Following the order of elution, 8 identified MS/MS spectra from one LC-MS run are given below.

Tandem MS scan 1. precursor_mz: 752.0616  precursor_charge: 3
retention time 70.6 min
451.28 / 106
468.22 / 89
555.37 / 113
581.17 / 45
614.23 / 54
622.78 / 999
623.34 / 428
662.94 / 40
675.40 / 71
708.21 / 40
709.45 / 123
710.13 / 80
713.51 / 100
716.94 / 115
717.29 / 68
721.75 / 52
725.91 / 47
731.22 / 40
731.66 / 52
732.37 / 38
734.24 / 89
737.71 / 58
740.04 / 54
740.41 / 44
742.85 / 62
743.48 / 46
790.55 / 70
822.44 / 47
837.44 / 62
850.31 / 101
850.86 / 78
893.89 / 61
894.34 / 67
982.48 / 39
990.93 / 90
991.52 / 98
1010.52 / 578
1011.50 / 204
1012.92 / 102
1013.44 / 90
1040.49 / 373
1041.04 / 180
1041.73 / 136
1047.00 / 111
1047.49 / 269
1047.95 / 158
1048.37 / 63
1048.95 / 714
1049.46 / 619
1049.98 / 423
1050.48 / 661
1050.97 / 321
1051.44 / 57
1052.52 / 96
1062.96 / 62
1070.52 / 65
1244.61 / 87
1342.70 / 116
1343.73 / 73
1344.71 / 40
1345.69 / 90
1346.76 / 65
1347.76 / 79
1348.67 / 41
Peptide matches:
* [TMTpro]-YLQWDGTSC[Carbamidomethyl]AGRPLAVR (confidence 0.90)
Modified residues: a TMTpro tag on the N-terminus and carbamidomethylation on C9
Formula: C93[13C]7H157N27[15N]2O28S
Error: -0.9 ppm
Cleavages seen: 7 of 16
Species: Streptomyces formicae
Measured neutral mass: 2253.163 Da
Identified fragments: 555.37 (y_5); 1244.61 (y_12); 622.78 (y_12++); 837.44 (y_15++); 893.89 (y_16++); 468.22 (b_1); 581.17 (b_2); 709.45 (b_3); 1010.52 (b_5); 850.31 (b_12++); 990.93 (b_15++); 1040.49 (b_16++); 1342.70 (y_13-NH3); 1049.46 (b_6-H2O); 1050.48 (b_6-NH3); 1011.50 (b_5 isotope); 1343.73 (y_13-NH3 isotope)

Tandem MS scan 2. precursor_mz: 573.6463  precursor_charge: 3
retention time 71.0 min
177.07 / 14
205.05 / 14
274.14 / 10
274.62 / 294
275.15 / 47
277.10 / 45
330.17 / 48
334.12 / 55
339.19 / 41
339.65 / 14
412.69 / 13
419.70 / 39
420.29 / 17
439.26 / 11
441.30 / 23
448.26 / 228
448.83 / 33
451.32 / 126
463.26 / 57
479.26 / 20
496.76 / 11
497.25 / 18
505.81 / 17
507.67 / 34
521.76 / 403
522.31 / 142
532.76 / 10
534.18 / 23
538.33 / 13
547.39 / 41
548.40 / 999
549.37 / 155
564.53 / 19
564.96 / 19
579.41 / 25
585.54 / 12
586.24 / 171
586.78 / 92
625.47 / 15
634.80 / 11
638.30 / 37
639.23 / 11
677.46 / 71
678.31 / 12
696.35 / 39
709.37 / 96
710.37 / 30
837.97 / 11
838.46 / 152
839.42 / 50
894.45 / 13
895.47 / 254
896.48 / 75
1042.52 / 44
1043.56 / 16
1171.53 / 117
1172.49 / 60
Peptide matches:
* [TMTpro]-DFAAEGFEPK[TMTpro] (confidence 0.99)
Modified residues: a TMTpro tag on the N-terminus and a TMTpro tag on K10
Formula: C67[13C]14H121N13[15N]4O23
Error: -0.1 ppm
Cleavages seen: 8 of 9
Species: Streptomyces formicae
Measured neutral mass: 1717.917 Da
Identified fragments: 451.32 (y_1); 548.40 (y_2); 274.62 (y_2++); 677.46 (y_3); 339.19 (y_3++); 441.30 (y_5++); 420.29 (b_1); 638.30 (b_3); 709.37 (b_4); 838.46 (b_5); 419.70 (b_5++); 895.47 (b_6); 448.26 (b_6++); 1042.52 (b_7); 521.76 (b_7++); 1171.53 (b_8); 586.24 (b_8++); 549.37 (y_2 isotope); 639.23 (b_3 isotope); 678.31 (y_3 isotope); 710.37 (b_4 isotope); 839.42 (b_5 isotope); 896.48 (b_6 isotope); 1043.56 (b_7 isotope); 1172.49 (b_8 isotope)

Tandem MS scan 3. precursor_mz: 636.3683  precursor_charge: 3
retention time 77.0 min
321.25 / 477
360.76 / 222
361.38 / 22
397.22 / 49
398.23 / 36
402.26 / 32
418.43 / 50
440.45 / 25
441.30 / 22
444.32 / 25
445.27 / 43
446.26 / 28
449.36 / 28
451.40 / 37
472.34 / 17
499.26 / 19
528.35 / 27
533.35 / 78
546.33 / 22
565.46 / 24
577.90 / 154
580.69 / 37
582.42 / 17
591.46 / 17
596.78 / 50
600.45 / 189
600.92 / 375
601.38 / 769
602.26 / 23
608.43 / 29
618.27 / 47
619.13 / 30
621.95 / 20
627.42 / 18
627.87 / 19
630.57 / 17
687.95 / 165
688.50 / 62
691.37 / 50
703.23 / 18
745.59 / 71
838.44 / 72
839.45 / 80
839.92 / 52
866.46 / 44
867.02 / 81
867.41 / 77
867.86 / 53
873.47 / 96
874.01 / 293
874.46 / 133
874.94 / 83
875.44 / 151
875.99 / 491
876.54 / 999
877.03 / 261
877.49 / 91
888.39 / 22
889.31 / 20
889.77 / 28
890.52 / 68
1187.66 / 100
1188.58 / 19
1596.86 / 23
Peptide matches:
* [TMTpro]-IDSAFYADLK[TMTpro]R (confidence 0.90)
Modified residues: a TMTpro tag on the N-terminus and a TMTpro tag on K10
Formula: C75[13C]14H141N17[15N]4O24
Error: +1.1 ppm
Cleavages seen: 6 of 10
Species: Streptomyces formicae
Measured neutral mass: 1906.083 Da
Identified fragments: 360.76 (y_3++); 687.95 (y_9++); 745.59 (y_10++); 533.35 (b_2); 691.37 (b_4); 838.44 (b_5); 1187.66 (b_8); 867.02 (b_10++); 1188.58 (b_8 isotope)

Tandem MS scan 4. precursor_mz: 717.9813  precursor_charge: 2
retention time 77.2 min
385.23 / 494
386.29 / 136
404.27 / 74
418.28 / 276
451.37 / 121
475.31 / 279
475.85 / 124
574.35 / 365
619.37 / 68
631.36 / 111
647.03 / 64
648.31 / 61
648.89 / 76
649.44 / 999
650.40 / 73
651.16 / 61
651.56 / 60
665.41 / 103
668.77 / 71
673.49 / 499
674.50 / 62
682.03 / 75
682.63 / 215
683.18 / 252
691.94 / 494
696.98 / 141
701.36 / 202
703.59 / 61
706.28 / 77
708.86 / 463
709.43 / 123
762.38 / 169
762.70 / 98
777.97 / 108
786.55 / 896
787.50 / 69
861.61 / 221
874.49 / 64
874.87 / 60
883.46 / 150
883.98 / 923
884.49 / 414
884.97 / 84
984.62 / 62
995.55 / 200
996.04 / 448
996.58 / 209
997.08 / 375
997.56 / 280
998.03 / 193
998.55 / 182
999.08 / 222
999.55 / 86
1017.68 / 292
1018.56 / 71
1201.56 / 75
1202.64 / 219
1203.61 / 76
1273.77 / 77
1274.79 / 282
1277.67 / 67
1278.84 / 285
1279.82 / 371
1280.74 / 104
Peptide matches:
* [TMTpro]-LGVVIPTK[TMTpro] (confidence 0.99)
Modified residues: a TMTpro tag on the N-terminus and a TMTpro tag on K8
Formula: C55[13C]14H121N11[15N]4O16
Error: +1.0 ppm
Cleavages seen: 7 of 7
Species: Streptomyces formicae
Measured neutral mass: 1433.948 Da
Identified fragments: 451.37 (y_1); 649.44 (y_3); 762.38 (y_4); 861.61 (y_5); 1017.68 (y_7); 418.28 (b_1); 475.31 (b_2); 574.35 (b_3); 673.49 (b_4); 786.55 (b_5); 883.46 (b_6); 984.62 (b_7); 631.36 (y_3-H2O); 708.86 (p-H2O++); 650.40 (y_3 isotope); 674.50 (b_4 isotope); 787.50 (b_5 isotope); 1018.56 (y_7 isotope)

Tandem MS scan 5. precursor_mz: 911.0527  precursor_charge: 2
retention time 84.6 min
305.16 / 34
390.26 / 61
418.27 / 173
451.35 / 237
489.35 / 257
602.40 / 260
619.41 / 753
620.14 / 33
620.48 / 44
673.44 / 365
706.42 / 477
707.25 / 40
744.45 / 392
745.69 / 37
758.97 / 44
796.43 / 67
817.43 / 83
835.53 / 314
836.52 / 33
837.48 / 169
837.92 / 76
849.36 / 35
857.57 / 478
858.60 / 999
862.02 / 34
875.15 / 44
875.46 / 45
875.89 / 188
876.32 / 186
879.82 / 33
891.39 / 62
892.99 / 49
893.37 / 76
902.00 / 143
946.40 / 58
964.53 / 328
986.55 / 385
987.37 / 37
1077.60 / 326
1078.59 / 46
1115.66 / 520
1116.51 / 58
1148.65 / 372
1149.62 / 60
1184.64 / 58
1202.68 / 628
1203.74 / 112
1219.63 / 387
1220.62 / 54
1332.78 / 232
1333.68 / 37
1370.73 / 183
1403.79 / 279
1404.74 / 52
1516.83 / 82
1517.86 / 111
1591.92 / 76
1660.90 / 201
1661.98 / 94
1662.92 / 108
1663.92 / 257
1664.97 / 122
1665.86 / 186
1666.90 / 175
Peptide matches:
* [TMTpro]-LALAALEESPAK[TMTpro] (confidence 0.99)
Modified residues: a TMTpro tag on the N-terminus and a TMTpro tag on K12
Formula: C70[13C]14H143N15[15N]4O24
Error: +0.2 ppm
Cleavages seen: 10 of 11
Species: Streptomyces formicae
Measured neutral mass: 1820.091 Da
Identified fragments: 451.35 (y_1); 619.41 (y_3); 706.42 (y_4); 835.53 (y_5); 964.53 (y_6); 1077.60 (y_7); 1148.65 (y_8); 1219.63 (y_9); 1332.78 (y_10); 1403.79 (y_11); 418.27 (b_1); 489.35 (b_2); 602.40 (b_3); 673.44 (b_4); 744.45 (b_5); 857.57 (b_6); 986.55 (b_7); 1115.66 (b_8); 1202.68 (b_9); 1370.73 (b_11); 817.43 (y_5-H2O); 946.40 (y_6-H2O); 1184.64 (b_9-H2O); 390.26 (a_1); 902.00 (p-H2O++); 707.25 (y_4 isotope); 836.52 (y_5 isotope); 987.37 (b_7 isotope); 1078.59 (y_7 isotope); 1116.51 (b_8 isotope); 1149.62 (y_8 isotope); 1203.74 (b_9 isotope); 1220.62 (y_9 isotope); 1333.68 (y_10 isotope); 1404.74 (y_11 isotope)

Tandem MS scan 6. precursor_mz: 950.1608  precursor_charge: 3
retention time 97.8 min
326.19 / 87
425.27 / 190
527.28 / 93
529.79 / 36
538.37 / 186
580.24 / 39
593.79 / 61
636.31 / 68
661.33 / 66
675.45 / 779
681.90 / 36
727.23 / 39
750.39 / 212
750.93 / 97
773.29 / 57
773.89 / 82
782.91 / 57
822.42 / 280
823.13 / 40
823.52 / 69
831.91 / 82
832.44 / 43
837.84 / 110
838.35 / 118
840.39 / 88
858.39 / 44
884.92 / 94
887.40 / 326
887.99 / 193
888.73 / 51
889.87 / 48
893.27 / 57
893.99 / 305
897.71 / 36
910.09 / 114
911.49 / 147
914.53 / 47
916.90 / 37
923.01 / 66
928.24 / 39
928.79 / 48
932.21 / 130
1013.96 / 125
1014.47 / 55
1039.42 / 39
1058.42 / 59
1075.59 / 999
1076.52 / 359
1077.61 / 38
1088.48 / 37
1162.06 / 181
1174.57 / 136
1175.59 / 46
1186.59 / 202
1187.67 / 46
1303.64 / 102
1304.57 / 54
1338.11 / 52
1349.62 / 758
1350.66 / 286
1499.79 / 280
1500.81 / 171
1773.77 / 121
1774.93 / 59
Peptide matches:
* [TMTpro]-AGM[Oxidation]FLAM[Oxidation]QYPVEVPGVSVSNFLR (confidence 0.99)
Modified residues: a TMTpro tag on the N-terminus, oxidation on M3 and oxidation on M7
Formula: C123[13C]7H203N29[15N]2O36S2
Error: -0.6 ppm
Cleavages seen: 12 of 22
Species: Streptomyces formicae
Measured neutral mass: 2847.461 Da
Identified fragments: 636.31 (y_5); 822.42 (y_7); 1075.59 (y_10); 538.37 (y_10++); 1174.57 (y_11); 1303.64 (y_12); 1499.79 (y_14); 750.39 (y_14++); 831.91 (y_15++); 580.24 (b_3); 727.23 (b_4); 840.39 (b_5); 911.49 (b_6); 1058.42 (b_7); 1186.59 (b_8); 593.79 (b_8++); 1349.62 (b_9); 675.45 (b_9++); 773.89 (b_11++); 838.35 (b_12++); 1773.77 (b_13); 887.40 (b_13++); 1013.96 (b_16++); 1076.52 (y_10 isotope); 1175.59 (y_11 isotope); 1187.67 (b_8 isotope); 1304.57 (y_12 isotope); 1350.66 (b_9 isotope); 1500.81 (y_14 isotope); 1774.93 (b_13 isotope)

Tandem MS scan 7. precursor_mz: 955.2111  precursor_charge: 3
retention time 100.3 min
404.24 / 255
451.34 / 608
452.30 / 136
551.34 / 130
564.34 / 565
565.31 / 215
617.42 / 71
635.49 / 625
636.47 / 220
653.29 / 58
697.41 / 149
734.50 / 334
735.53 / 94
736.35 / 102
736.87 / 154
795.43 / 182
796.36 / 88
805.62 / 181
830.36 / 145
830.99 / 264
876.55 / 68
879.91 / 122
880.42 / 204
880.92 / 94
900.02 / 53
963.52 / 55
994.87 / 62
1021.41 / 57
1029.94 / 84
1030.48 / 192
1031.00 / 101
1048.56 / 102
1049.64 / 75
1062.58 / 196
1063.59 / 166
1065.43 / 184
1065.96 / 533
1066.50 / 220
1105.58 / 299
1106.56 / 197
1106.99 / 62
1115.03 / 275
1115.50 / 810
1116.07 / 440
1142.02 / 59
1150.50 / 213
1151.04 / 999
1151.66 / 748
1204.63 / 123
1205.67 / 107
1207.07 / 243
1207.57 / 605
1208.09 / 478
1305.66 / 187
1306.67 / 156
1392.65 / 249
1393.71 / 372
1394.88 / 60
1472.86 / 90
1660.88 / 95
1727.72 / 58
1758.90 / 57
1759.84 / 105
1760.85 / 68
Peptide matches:
* [TMTpro]-VFPFPAVGDASPAVVGGDAAVALK[TMTpro] (confidence 0.99)
Modified residues: a TMTpro tag on the N-terminus and a TMTpro tag on K24
Formula: C121[13C]14H213N27[15N]4O36
Error: -0.9 ppm
Cleavages seen: 16 of 23
Species: Streptomyces formicae
Measured neutral mass: 2862.611 Da
Identified fragments: 451.34 (y_1); 564.34 (y_2); 635.49 (y_3); 734.50 (y_4); 805.62 (y_5); 876.55 (y_6); 1048.56 (y_8); 1105.58 (y_9); 1204.63 (y_10); 404.24 (b_1); 551.34 (b_2); 795.43 (b_4); 963.52 (b_6); 1062.58 (b_7); 1305.66 (b_10); 653.29 (b_10++); 1392.65 (b_11); 830.36 (b_14++); 1758.90 (b_15); 880.42 (b_15++); 994.87 (b_18++); 1030.48 (b_19++); 1065.96 (b_20++); 1115.50 (b_21++); 1151.04 (b_22++); 1207.57 (b_23++); 617.42 (y_3-H2O); 736.35 (y_13++ or b_12-H2O++); 452.30 (y_1 isotope); 565.31 (y_2 isotope); 636.47 (y_3 isotope); 735.53 (y_4 isotope); 796.36 (b_4 isotope); 1049.64 (y_8 isotope); 1063.59 (b_7 isotope); 1106.56 (y_9 isotope); 1205.67 (y_10 isotope); 1306.67 (b_10 isotope)

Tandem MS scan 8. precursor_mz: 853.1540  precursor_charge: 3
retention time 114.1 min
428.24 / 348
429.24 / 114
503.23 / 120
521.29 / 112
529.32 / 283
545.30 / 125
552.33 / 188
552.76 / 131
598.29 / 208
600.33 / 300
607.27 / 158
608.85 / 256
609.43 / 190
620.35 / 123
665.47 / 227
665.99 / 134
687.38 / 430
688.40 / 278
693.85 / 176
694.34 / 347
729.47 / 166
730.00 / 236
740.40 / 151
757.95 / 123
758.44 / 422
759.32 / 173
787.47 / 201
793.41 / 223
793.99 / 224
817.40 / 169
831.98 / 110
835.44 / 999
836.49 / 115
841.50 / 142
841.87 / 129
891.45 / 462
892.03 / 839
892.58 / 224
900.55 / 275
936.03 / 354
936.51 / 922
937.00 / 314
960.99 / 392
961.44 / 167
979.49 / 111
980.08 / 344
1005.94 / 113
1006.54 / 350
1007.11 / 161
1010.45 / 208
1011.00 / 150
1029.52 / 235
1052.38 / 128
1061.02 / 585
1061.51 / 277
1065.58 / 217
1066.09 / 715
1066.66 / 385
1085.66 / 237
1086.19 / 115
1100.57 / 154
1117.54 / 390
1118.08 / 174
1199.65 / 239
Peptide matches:
* [TMTpro]-AALAC[Carbamidomethyl]AAAVLLGAGATLASATGPVR (confidence 0.90)
Modified residues: a TMTpro tag on the N-terminus and carbamidomethylation on C5
Formula: C105[13C]7H194N30[15N]2O33S
Error: +0.8 ppm
Cleavages seen: 9 of 24
Species: Streptomyces formicae
Measured neutral mass: 2556.440 Da
Identified fragments: 428.24 (y_4); 529.32 (y_5); 600.33 (y_6); 687.38 (y_7); 758.44 (y_8); 1100.57 (y_12); 694.34 (b_12++); 729.47 (b_13++); 757.95 (b_14++); 793.41 (b_15++); 900.55 (b_17++); 936.51 (b_18++); 979.49 (b_19++); 1066.09 (b_21++); 740.40 (y_8-H2O); 1085.66 (b_9-H2O); 759.32 (y_8 isotope)

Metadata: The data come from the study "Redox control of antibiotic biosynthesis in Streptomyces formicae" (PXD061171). Derived from Streptomyces formicae. Sample details: material: whole-cell biomass; medium: SFM agar; time: 5 days growth. Proteolysis: trypsin. Instrument and fragmentation method: Orbitrap Eclipse, CID. The fragment scans are low resolution (about ±0.5 m/z).